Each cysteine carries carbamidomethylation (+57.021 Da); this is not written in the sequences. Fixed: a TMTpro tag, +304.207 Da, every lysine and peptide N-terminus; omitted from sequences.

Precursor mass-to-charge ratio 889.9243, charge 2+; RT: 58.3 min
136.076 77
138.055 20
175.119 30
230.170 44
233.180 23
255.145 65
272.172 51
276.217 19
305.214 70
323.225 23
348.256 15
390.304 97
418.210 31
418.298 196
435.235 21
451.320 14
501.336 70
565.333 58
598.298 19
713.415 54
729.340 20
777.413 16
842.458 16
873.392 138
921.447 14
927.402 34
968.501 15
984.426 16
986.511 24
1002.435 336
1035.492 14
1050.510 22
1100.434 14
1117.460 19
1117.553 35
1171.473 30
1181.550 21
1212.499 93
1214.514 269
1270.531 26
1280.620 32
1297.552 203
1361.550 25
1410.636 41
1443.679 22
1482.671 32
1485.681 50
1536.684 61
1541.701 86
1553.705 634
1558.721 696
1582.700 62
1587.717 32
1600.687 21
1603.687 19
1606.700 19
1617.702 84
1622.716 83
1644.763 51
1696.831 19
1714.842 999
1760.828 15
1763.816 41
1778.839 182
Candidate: LM[+15.9949]PDEGSMYYPR
P(correct): 99%
Molecular formula: C72[13C]7H120N16[15N]2O24S2 | Intensity explained: 40% | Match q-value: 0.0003 | Species: Rattus norvegicus | Measured neutral mass: 1777.834 Da | Residues whose order the peaks leave open: G6-S7
Fragment assignments:
136.076	imm Y
175.119	y1
255.145	y2-NH3
272.172	y2
305.214	whole tag
390.304	a1
418.210	y3-NH3
418.298	b1
435.235	y3
501.336	b2-CH4SO
565.333	b2
598.298	y4
713.415	b4-CH4SO
729.340	y5
777.413	b4
842.458	b5-CH4SO
873.392	y7
984.426	y8-H2O
986.511	b7-CH4SO
1002.435	y8
1050.510	b7
1100.434	y9-NH3
1117.460	y9
1117.553	b8-CH4SO
1181.550	b8
1214.514	y10
1280.620	b9-CH4SO
1297.552	y11-CH4SO
1361.550	y11
1443.679	b10-CH4SO
1778.839	precursor

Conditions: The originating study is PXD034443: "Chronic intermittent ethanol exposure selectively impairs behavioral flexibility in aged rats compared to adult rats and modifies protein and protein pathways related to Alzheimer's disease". Species of origin: Rattus norvegicus. The sample: material: hippocampus; time: young adult (8 weeks old at start); tmt mix: ethanol gavage and water gavage rats; fraction: 20. The sample was digested using trypsin. The instrument was Q Exactive HF.